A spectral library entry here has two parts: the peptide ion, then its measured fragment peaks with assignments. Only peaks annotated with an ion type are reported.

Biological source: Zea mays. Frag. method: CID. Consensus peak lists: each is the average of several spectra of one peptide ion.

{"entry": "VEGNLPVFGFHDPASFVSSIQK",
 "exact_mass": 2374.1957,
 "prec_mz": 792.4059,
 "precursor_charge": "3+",
 "masses": [201.120, 229.114, 286.135, 301.109, 383.150, 400.175, 414.191, 485.264, 496.233, 513.259, 532.284, 562.311, 656.810, 658.325, 661.378, 705.334, 709.378, 731.862, 759.373, 760.371, 786.390, 786.722, 808.445, 828.438, 833.903, 856.445, 883.437, 895.474, 931.963, 988.503, 1045.525, 1063.565, 1074.036, 1130.052, 1138.556, 1178.590],
 "heights": [6, 9, 4, 5, 4, 14, 10, 18, 13, 33, 3, 6, 5, 3, 5, 5, 4, 3, 5, 10, 7, 12, 4, 5, 10, 3, 5, 5, 100, 13, 7, 10, 54, 4, 13, 3],
 "ion": ["a2", "b2", "b3", "internal EGN", "b4-17", "b4", "internal EGNL", "a5", "b5-17", "b5", "y10(2+)", "y5", "b12(2+)", "y12(2+)", "y6", "b13(2+)", "b7", "y13(2+)", "y21(3+)", "y14(2+)", "p-18(3+)", "p-17(3+)", "y7", "a8", "y15(2+)", "b8", "y16(2+)", "y8", "y17(2+)", "y18(2+)", "y19(2+)", "y10", "y20(2+)", "y21-17(2+)", "y21(2+)", "y11"]}
Confidence: 99%

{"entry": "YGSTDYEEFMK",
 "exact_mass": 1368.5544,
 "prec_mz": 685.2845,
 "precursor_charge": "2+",
 "masses": [425.216, 506.177, 524.192, 537.169, 554.252, 566.226, 676.273, 683.297, 828.339, 846.358, 945.328, 946.344, 961.391, 1062.429, 1063.416, 1149.459, 1150.446, 1151.465, 1206.479],
 "heights": [36, 21, 22, 22, 36, 56, 79, 53, 25, 68, 21, 21, 100, 49, 27, 79, 45, 29, 63],
 "ion": ["y3", "b5-18", "b5", "internal DYEE", "y4", "y9-18(2+)", "p-18(2+)", "y5", "y6-18", "y6", "b8", "b8+i", "y7", "y8", "y8+i", "y9", "y9+i", "y9+2i", "y10"]}
Confidence: 99%

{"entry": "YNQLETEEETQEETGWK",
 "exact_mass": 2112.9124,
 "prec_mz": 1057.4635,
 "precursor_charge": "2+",
 "masses": [406.164, 491.253, 519.247, 620.293, 648.289, 749.334, 878.385, 918.899, 919.399, 978.435, 1007.420, 1048.443, 1048.941, 1107.480, 1236.528, 1365.562],
 "heights": [61, 48, 42, 32, 68, 51, 28, 22, 28, 49, 22, 53, 100, 29, 34, 26],
 "ion": ["b3", "y4", "b4", "y5", "b5", "b6", "b7", "y15(2+)", "y15(2+)+i", "y8", "b8", "p-18(2+)", "p-17(2+)", "y9", "y10", "b11"]}
Confidence: 99%

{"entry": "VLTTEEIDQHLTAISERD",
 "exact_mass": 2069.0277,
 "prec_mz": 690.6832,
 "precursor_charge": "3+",
 "masses": [213.156, 314.201, 397.239, 461.179, 506.213, 544.288, 585.289, 619.295, 619.956, 642.804, 657.650, 673.331, 684.670, 699.343, 763.865, 786.411, 791.377, 828.385, 878.909, 904.461, 920.427, 929.432, 985.974],
 "heights": [5, 5, 5, 3, 8, 4, 6, 7, 16, 9, 7, 5, 34, 10, 18, 3, 16, 21, 33, 8, 7, 100, 13],
 "ion": ["b2", "b3", "b4-18", "internal TTEE", "y4", "b5", "y10(2+)", "y5", "y16(3+)", "y11(2+)", "y17(3+)", "b6", "p-18(3+)", "y12(2+)", "y13(2+)", "b7", "y7", "y14(2+)", "y15(2+)", "y8", "y16-18(2+)", "y16(2+)", "y17(2+)"]}
Confidence: 99%

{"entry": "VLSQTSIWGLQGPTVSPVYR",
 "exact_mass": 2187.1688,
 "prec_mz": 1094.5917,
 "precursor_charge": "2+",
 "masses": [529.289, 534.295, 598.310, 616.321, 621.326, 711.394, 720.397, 729.404, 897.470, 915.481, 918.492, 972.503, 975.514, 988.498, 1085.583, 1086.070, 1103.571, 1213.641, 1216.653, 1270.665, 1273.676, 1459.755],
 "heights": [17, 41, 15, 15, 100, 47, 9, 34, 17, 29, 33, 13, 66, 13, 28, 15, 30, 17, 9, 9, 28, 14],
 "ion": ["b5", "y4", "b6-18", "b6", "y5", "b7-18", "y6", "b7", "b8-18", "b8", "y8", "b9", "y9", "y18(2+)", "b10", "p-17(2+)", "y10", "b11", "y11", "b12", "y12", "y13"]}
Confidence: 99%